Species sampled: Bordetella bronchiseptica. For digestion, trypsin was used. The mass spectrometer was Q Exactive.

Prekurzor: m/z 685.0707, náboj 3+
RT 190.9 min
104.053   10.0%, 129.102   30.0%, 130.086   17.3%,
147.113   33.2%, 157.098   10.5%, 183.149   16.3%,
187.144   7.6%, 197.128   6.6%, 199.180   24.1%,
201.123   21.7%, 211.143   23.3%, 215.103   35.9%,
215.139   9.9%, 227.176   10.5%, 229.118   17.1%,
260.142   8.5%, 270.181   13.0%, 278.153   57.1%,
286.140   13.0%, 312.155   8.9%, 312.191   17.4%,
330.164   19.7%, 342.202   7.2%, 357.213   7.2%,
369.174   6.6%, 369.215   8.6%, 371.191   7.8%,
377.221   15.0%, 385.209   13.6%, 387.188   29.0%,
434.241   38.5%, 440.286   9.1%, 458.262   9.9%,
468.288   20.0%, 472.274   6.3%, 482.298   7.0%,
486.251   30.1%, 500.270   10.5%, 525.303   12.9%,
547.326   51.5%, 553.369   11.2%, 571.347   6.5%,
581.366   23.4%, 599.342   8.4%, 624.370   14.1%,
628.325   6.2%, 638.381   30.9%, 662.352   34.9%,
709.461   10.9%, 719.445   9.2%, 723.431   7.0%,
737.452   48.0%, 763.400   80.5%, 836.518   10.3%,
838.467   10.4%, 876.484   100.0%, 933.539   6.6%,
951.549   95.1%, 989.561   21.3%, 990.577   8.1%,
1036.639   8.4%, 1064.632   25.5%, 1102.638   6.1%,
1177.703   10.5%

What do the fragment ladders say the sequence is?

Precursor m/z 685.0707 at 3+ works out to 2052.190 Da neutral mass.

y ladder as read from the C-terminus, with water plus a proton (19.018) as the base:
y1 147.113: +128.095 = K
y2 278.153: +131.040 = M
y3 377.221: +99.068 = V
y4 434.241: +57.020 = G
y5 547.326: +113.085 = L/I
y6 662.352: +115.026 = D
y7 763.400: +101.048 = T
y8 876.484: +113.084 = L/I
y9 989.561: +113.077 = L/I
Interval from the last y ion to the full peptide (MH+): 1063.64 = a gap, left open

With a proton (1.007) as the starting point, the b ladder from the N-terminus reads:
b2 211.143: +210.136 = perhaps L/I + P (order unknown)
b? 482.298: +271.155 = a gap, left open
b? 581.366: +99.068 = V
b? 638.381: +57.015 = G
b? 737.452: +99.071 = V
b? 836.518: +99.066 = V
b? 951.549: +115.031 = D
b? 1064.632: +113.083 = L/I

From these steps alone: (210.136 Da)(271.155 Da)VGVVDLLLTDLGVMK. Mass does not tell L from I, so L stands for either.

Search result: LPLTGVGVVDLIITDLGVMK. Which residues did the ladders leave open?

210.136 = LP (calculated 210.137)
271.155 = LTG (calculated 271.153)
The peptide's calculated mass is 2052.190 Da.

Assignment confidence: 99%
Peak annotations: 147.113 y1; 278.153 y2; 377.221 y3; 434.241 y4; 547.326 y5; 662.352 y6; 763.400 y7; 876.484 y8; 989.561 y9; 211.143 b2; 482.298 b5; 581.366 b6; 638.381 b7; 737.452 b8; 836.518 b9; 951.549 b10; 1064.632 b11; 129.102 y1-H2O; 130.086 y1-NH3; 260.142 y2-H2O; 719.445 b8-H2O; 933.539 b10-H2O; 183.149 a2; 553.369 a6; 709.461 a8; 1036.639 a11; 157.098 internal GV; 187.144 internal LT-CO; 197.128 internal LT-H2O; 199.180 internal LI-CO; 201.123 internal DL-CO; 215.103 internal VD; 215.139 internal LT; 227.176 internal LI; 229.118 internal DL; 270.181 internal LGV; 286.140 internal DLG; 312.155 internal ITD-H2O; 312.191 internal PLT; 330.164 internal ITD; 342.202 internal DLI; 369.215 internal PLTG; 371.191 internal GVVD; 385.209 internal DLGV; 387.188 internal TDLG; 525.303 internal PLTGVG; 104.053 imm M